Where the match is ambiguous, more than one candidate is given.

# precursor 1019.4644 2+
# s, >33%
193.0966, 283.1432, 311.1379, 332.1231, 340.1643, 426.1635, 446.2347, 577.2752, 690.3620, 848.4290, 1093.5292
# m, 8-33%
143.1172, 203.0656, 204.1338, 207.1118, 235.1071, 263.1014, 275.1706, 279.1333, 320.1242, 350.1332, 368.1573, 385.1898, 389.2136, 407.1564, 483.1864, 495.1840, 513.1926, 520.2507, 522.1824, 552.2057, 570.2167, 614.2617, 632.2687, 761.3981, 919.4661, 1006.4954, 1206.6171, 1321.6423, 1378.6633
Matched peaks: -
Best hit: no confident match

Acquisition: Recorded for this sample: genotype: wild type; material: lung. The peptides result from digestion with trypsin. Fragmentation = HCD.